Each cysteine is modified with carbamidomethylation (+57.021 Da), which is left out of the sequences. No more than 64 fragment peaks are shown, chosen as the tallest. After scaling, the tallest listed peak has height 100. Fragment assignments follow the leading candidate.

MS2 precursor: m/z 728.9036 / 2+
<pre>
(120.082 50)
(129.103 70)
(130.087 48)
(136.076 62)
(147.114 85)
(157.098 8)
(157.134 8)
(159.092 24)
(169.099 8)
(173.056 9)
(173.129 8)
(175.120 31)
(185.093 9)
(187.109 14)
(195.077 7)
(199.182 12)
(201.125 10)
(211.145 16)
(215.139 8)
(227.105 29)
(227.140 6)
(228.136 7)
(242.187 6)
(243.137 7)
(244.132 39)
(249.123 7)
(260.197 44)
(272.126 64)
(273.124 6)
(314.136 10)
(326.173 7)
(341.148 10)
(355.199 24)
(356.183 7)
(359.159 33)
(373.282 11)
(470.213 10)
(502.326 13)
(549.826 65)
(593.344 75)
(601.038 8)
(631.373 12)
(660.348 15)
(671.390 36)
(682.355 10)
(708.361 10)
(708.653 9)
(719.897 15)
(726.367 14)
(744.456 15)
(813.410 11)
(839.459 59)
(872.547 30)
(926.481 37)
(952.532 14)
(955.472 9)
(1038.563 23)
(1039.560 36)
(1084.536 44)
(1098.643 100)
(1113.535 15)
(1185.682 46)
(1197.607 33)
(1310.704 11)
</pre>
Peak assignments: {"y(1) +K": 147.11, "y(2) +I": 260.20, "y(3) +L": 373.28, "y(4) +E": 502.33, "y(5) +E": 631.37, "y(6) +I": 744.46, "y(7) +K": 872.55, "y(9) +PE": 1098.64, "y(9)(2+)": 549.83, "y(10) +S": 1185.68, "y(10)(2+)": 593.34, "y(12)(2+) +GV": 671.39, "b(2) +DG": 173.06, "b(3) +V": 272.13, "b(4) +S": 359.16, "b(9)": 955.47, "b(10) +E": 1084.54, "b(11) +L": 1197.61, "b(12) +I": 1310.70, "y(1)-H2O": 129.10, "y(1)-NH3": 130.09, "y(2)-H2O": 242.19, "b(4)-H2O": 341.15, "a(3)": 244.13, "prec-H2O(2+)": 719.90, "int(GV)": 157.10, "int(VS-H2O)": 169.10, "int(SP)": 185.09, "int(VS)": 187.11, "int(IE-CO)": 215.14, "int(PE)": 227.11, "int(IE)": 243.14, "int(SPE)": 314.14, "int(PEK)": 355.20, "int(PEKIEE)": 726.37}
Assignment: DGVSPEKIEELIK
Confidence: very strong, 99%
Chemical formula: C64H109N15O23; Mass error: +7.3 ppm; Share of listed intensity explained: 67%; Cleavages seen: 11 of 12; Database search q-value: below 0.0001; Measured neutral mass: 1455.793 Da

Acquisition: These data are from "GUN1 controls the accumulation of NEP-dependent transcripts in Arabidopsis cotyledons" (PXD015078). The sample originates from Arabidopsis thaliana. Sample conditions: strain: Col-0; genotype: wild type; material: seedlings (cotyledons); treatment: lincomycin; time: 6 days after sowing; extract: soluble protein fraction. The enzyme used for digestion was trypsin. What were the spectra measured on? Q Exactive.